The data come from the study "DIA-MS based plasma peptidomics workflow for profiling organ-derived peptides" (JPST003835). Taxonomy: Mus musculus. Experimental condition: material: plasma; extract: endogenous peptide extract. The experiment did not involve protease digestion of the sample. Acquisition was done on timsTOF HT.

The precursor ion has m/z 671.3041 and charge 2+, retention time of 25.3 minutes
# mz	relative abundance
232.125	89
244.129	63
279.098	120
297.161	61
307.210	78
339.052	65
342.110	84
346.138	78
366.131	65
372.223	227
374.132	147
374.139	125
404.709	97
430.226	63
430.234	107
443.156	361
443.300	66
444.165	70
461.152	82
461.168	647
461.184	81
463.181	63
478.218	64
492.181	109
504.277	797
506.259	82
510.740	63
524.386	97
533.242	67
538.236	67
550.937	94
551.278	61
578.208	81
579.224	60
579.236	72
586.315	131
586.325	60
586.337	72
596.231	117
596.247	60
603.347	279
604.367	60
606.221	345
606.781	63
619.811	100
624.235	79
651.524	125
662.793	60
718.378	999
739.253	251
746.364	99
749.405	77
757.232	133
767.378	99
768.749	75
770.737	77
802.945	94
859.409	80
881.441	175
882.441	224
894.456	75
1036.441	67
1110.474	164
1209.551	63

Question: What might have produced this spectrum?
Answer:
#1 (-17.03)-QFDSYDVKSGVGG [99%]

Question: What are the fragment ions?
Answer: y(3) (232.13) | y(6) (504.28) | y(7) (603.35) | y(8) (718.38) | y(9) (881.44) | b(3) (374.13) | b(4) (461.17) | b(5) (624.24) | b(6) (739.25) | b(10) (1110.47) | b(11) (1209.55) | y(6)-NH3++ (244.13) | y(7)-NH3 (586.32) | y(11)-H2O++ (533.24) | y(12)-H2O++ (606.78) | b(4)-H2O (443.16) | b(5)-H2O (606.22) | b(9)-NH3 (1036.44) | a(3) (346.14) | a(5) (596.23) | prec-NH3++ (662.79) | int(YD) (279.10) | int(DSY) (366.13) | int(VKSG) (372.22) | int(YDVK) (506.26)

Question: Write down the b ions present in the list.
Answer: b3, b4, b5, b6, b10 and b11.

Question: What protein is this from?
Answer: Collagen alpha-1(III) chain (Col3a1, P08121), residues 155 to 167.